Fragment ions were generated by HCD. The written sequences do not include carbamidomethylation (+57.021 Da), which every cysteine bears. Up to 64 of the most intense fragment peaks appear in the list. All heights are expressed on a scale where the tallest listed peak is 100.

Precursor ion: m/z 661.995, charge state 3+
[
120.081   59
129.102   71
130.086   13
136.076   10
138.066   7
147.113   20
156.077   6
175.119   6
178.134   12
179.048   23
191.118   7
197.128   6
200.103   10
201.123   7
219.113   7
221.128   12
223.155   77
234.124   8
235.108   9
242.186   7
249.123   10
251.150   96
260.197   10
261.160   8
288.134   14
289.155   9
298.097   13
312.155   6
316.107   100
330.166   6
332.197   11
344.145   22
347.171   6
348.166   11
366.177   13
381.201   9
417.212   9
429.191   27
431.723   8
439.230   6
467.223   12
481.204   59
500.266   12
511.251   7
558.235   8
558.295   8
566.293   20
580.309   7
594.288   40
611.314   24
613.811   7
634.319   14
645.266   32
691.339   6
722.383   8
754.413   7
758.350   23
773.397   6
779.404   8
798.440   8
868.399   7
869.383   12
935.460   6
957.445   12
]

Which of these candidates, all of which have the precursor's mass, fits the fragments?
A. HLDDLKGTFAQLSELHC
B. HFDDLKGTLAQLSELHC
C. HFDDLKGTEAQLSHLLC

Answer: A
The counts of b and y ions that match are 14 for A, 8 for B and 1 for C.

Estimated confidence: firm, 99%
Matched peaks: 179.048 -> y1, 316.107 -> y2, 429.191 -> y3, 558.235 -> y4, 645.266 -> y5, 758.350 -> y6, 957.445 -> y8, 251.150 -> b2, 366.177 -> b3, 481.204 -> b4, 594.288 -> b5, 722.383 -> b6, 779.404 -> b7, 613.811 -> b11(2+), 298.097 -> y2-H2O, 868.399 -> y7-H2O, 869.383 -> y7-NH3, 348.166 -> b3-H2O, 381.201 -> b7-H2O(2+), 431.723 -> b8-H2O(2+), 223.155 -> a2, 566.293 -> a5, 191.118 -> internal-FA-CO, 200.103 -> internal-AQ, 201.123 -> internal-LS, 219.113 -> internal-FA, 221.128 -> internal-TF-CO, 242.186 -> internal-LK, 249.123 -> internal-TF, 312.155 -> internal-LSE-H2O, 330.166 -> internal-LSE, 344.145 -> internal-LDD, 347.171 -> internal-FAQ, 467.223 -> internal-SELH, 120.081 -> imm. F